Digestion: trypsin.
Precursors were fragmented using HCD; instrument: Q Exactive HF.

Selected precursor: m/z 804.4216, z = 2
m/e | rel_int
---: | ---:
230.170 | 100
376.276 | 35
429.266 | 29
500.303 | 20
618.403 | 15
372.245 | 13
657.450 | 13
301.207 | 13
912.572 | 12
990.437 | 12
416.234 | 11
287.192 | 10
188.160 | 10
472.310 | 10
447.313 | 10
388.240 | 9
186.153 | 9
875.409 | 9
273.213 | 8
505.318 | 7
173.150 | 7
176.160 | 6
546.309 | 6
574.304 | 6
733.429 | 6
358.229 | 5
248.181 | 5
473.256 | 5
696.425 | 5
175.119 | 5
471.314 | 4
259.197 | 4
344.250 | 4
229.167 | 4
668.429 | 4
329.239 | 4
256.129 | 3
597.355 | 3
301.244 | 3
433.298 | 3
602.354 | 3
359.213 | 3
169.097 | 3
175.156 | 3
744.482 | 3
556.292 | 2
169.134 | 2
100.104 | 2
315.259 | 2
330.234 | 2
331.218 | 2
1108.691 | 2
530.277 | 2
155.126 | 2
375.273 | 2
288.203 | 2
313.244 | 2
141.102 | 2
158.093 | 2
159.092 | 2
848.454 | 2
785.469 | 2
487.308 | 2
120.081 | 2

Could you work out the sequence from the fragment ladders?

A precursor at m/z 804.4216 with charge 2+ means a neutral mass of 1606.829 Da.

y ladder (C-terminus first), start = water + proton (19.018):
y1 376.276: +357.258 = K(+229.16)
y2 505.318: +129.042 = E
y3 618.403: +113.085 = L/I
y4 733.429: +115.026 = D
y5 848.454: +115.025 = D
MH+ exceeds the last y ion by 759.38, corresponding to an unread stretch

b series, reading in from the N-terminus, initial value a proton (1.007):
b1 287.192: +286.185 = G with the terminal +229.16
b2 416.234: +129.042 = E
b3 473.256: +57.022 = G
b4 574.304: +101.048 = T
b6 875.409: +301.105 = a gap (could be D + W, in either order)
b7 990.437: +115.028 = D
End of the b ladder to MH+ - H2O: 599.39 = an unread stretch

From b 574.304, y 848.454 and the neutral mass: 186.09 = W

Record: peptide [TMT6plex]-GEGTWDDIEK[TMT6plex], matched; mass 1606.824 Da, calculated. The masses do not tell L from I, so that choice is not read from the ladders.

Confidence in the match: 99%
Fragment ions: 230.170 [whole tag], 376.276 [y1], 618.403 [y3], 990.437 [b7], 416.234 [b2], 287.192 [b1], 388.240 [a2], 875.409 [b6], 505.318 [y2], 546.309 [a4], 574.304 [b4], 733.429 [y4], 473.256 [b3], 259.197 [a1], 556.292 [b4-H2O], 159.092 [Imm-W], 848.454 [y5], 487.308 [y2-H2O]
Likely also present: [TMT6plex]-AAGAPVPASPLAK[TMT6plex], 2+, precursor 804.50. Ions: 372.245 [b2], 429.266 [b3], 447.313 [y2], 500.303 [b4], 597.355 [b5], 657.450 [y4], 696.425 [b6], 744.482 [y5], 912.572 [y7], 1108.691 [y9]